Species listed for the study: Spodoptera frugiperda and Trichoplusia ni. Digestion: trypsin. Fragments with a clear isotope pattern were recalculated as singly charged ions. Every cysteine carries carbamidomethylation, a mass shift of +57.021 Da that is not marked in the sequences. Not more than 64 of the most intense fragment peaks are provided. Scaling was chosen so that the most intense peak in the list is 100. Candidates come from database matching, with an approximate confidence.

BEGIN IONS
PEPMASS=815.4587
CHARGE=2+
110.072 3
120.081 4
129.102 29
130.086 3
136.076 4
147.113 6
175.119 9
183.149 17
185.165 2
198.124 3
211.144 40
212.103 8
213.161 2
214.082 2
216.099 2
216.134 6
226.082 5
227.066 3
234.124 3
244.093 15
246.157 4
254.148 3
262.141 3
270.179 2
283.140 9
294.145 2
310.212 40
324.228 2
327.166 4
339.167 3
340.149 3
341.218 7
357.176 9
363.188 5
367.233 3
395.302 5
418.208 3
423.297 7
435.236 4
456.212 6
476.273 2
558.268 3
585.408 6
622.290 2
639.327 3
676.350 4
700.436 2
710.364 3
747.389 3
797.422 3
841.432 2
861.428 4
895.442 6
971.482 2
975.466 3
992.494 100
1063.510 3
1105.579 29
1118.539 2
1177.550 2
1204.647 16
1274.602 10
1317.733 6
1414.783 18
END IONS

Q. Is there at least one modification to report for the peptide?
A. No, there is none to report.

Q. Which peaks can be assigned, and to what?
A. immonium F (120.08); immonium Y (136.08); y1 (175.12); int. PL-CO (183.15); int. LV-CO (185.17); b2-H2O (198.12); int. PL (211.14); int. LV (213.16); b2 (216.13); int. PGQ (283.14); int. PLV (310.21); int. VLPG (367.23); y3-NH3 (418.21); int. PLVL (423.30); y3 (435.24); int. PGQAGF (558.27); y5 (639.33); y6 (710.36); y8 (895.44); y9-NH3 (975.47); y9 (992.49); y10 (1105.58); y11 (1204.65); y12 (1317.73); y13 (1414.78)

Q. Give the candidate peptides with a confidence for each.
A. SKPLVLPGQAGFPYR, near certain, 98%

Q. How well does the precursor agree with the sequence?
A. Calculation gives m/z 815.4592, hence an error of -0.6 ppm.

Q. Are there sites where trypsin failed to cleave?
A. No missed sites.